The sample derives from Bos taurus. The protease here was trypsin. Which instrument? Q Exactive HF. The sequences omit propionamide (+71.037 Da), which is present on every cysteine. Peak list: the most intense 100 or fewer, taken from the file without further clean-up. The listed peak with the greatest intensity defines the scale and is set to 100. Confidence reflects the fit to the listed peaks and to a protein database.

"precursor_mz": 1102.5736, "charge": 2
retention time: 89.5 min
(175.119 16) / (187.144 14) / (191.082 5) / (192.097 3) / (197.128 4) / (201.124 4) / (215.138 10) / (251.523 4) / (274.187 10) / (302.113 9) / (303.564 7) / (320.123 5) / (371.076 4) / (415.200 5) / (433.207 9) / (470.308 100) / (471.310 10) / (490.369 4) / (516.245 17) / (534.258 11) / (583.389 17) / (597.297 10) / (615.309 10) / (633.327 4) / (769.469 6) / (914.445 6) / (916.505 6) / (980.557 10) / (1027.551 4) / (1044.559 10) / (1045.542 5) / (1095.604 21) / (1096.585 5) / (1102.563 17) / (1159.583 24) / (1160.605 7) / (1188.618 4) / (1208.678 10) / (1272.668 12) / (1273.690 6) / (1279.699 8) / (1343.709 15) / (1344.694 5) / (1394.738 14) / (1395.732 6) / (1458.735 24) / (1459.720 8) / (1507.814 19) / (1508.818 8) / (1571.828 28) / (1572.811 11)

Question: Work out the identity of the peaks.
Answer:
m/z 175.119: y1
m/z 187.144: a2
m/z 197.128: b2-H2O
m/z 201.124: TV internal
m/z 215.138: b2
m/z 274.187: y2
m/z 302.113: W(+31.99)T-H2O internal
m/z 320.123: W(+31.99)T internal
m/z 415.200: b3-H2O
m/z 433.207: b3
m/z 470.308: y4
m/z 471.310: y4 13C
m/z 516.245: b4-H2O
m/z 534.258: b4
m/z 583.389: y5
m/z 615.309: b5-H2O
m/z 633.327: b5
m/z 769.469: y6
m/z 914.445: b8-H2O
m/z 916.505: y7
m/z 1027.551: b9-H2O
m/z 1044.559: y8
m/z 1045.542: b9
m/z 1102.563: parent++
m/z 1159.583: y9
m/z 1208.678: y10-CH4SO
m/z 1272.668: y10
m/z 1343.709: y11
m/z 1394.738: y12-CH4SO
m/z 1395.732: y12-CH4SO 13C
m/z 1458.735: y12
m/z 1507.814: y13-CH4SO
m/z 1508.818: y13-CH4SO 13C
m/z 1571.828: y13

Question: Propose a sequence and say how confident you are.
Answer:
1) TLW(+31.99)TVLDAIDQM(+15.99)WLPVVR [0.90]

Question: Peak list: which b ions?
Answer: b2, b3, b4, b5 and b9.

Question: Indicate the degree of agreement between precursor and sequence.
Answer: We calculate m/z 1102.5746, so the error is -0.9 ppm.